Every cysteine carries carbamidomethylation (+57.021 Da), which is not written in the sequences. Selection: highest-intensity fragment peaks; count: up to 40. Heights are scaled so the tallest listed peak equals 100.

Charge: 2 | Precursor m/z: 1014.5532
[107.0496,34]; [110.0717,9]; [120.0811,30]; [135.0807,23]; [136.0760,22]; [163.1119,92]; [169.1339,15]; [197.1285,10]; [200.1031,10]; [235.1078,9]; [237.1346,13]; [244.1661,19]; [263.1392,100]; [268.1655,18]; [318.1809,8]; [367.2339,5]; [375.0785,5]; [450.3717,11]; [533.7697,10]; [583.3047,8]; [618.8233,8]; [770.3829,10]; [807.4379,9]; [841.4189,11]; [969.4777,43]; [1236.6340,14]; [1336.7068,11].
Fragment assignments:
- 263.1392: y2
- 237.1346: b2
- 770.3829: b7
- 841.4189: b8
- 969.4777: b9
- 533.7697: b10^2+
- 583.3047: b11^2+
- 1236.6340: b12
- 618.8233: b12^2+
- 169.1339: internal PV-28
- 197.1285: internal PV
- 200.1031: internal AQ
- 268.1655: internal PVA
- 318.1809: internal AVF
- 367.2339: internal PVAV
- 110.0717: imm(H)
- 120.0811: imm(F)
Peptide: HVSLEGFAQPVAVFLGIPF
Match probability: 90%
Modifications: none
Chemical formula: C99H146N22O24
Calculated monoisotopic mass: 2027.0880 Da
Precursor mass error: +1.9 ppm
Share of listed intensity explained: 58%
Cleavages seen: 8 of 18
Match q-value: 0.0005
From protein: Carboxylic ester hydrolase (LOC100050685, A0A9L0SFT5)
Neutral mass: 2027.092 Da
Order not shown by the fragments: H1-V2, S3-F7, V13-I17, P18-F19

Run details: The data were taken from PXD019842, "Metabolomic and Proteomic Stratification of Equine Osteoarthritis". Species sampled: Equus caballus. Sample conditions: material: synovial fluid; extract: native (no depletion). The proteins underwent trypsin digestion. The experiment used Q Exactive as its mass spectrometer.